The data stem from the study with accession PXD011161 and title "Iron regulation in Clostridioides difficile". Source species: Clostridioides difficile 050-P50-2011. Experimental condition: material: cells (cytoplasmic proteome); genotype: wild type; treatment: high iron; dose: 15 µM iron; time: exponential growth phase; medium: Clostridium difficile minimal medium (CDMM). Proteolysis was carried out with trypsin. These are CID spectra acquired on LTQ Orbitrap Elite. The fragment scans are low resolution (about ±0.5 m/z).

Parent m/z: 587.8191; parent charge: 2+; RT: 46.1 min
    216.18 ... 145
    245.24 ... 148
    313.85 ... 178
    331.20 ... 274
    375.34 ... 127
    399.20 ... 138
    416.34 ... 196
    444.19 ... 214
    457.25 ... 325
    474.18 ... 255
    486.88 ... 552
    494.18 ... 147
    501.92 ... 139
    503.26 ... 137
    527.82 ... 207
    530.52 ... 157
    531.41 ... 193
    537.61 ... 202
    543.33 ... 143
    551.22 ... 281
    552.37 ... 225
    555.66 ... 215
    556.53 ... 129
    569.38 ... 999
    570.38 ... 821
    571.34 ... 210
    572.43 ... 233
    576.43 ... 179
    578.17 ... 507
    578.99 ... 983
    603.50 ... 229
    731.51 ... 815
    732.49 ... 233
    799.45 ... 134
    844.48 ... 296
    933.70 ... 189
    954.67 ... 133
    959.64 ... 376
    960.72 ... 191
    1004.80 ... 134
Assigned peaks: 474.18 y4, 603.50 y5, 731.51 y6, 844.48 y7, 959.64 y8, 537.61 y9++, 216.18 b2, 331.20 b3, 444.19 b4, 572.43 b5, 416.34 a4, 578.99 prec-H2O++, 732.49 y6 13C, 960.72 y8 13C
Proposed sequence: TNDIQELTIK
Conf.: 99%
Modified residues: none
Formula: C50H87N13O19
Precursor error: -0.4 ppm
Cleavages seen: 6 of 9
Order taken from the database: L7-K10